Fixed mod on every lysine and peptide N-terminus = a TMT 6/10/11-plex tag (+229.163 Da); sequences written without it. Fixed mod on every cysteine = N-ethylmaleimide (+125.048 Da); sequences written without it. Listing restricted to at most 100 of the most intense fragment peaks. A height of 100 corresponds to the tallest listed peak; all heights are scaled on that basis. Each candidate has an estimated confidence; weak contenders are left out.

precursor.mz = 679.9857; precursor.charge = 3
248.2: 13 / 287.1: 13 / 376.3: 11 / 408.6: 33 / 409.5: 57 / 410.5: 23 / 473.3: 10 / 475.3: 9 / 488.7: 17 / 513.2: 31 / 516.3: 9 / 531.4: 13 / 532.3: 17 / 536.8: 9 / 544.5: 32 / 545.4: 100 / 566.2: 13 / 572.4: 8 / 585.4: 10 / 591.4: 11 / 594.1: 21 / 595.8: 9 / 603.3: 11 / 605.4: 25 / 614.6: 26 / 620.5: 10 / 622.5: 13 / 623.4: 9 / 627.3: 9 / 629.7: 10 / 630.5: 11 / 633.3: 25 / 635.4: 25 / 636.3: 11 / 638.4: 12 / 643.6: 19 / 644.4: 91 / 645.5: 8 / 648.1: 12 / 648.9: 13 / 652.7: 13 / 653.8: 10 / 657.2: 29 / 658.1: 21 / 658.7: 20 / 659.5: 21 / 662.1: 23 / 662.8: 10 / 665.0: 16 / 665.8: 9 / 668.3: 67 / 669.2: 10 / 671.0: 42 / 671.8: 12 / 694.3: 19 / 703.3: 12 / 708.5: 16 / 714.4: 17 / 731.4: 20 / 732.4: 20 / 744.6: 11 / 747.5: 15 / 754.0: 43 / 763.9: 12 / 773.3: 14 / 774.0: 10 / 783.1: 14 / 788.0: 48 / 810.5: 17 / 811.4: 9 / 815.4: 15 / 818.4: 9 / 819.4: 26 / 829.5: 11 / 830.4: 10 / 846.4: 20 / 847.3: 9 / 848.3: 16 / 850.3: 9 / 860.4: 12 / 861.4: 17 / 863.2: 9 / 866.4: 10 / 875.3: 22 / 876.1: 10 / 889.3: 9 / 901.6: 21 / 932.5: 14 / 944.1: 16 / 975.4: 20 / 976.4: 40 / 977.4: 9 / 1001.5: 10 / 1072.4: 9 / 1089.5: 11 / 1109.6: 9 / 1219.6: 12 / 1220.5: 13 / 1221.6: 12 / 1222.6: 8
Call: NIQETCM[Oxidation]SQTGWNR
Estimated confidence: 90%
Modified residues: oxidation on M7; Elemental formula: C81[13C]4H133N24[15N]O29S2; Precursor mass error: +5.2 ppm; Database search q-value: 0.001; Protein match: Glucose-6-phosphate 1-dehydrogenase X (G6pdx, Q00612); Observed mass: 2036.935 Da
Peak identities: 475.3 -> y3, 532.3 -> y4, 633.3 -> y5, 662.8 -> y10 2+, 585.4 -> b3, 714.4 -> b4, 815.4 -> b5, 595.8 -> b7 2+, 754.0 -> b10 2+, 932.5 -> b13 2+

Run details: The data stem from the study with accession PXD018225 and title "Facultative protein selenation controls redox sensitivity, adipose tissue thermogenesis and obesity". The sample was prepared from Mus musculus. Cleavage enzyme: trypsin. Instrument = LTQ Orbitrap Velos; fragmentation = CID. Fragments were measured at unit resolution, so match them within 0.5 m/z.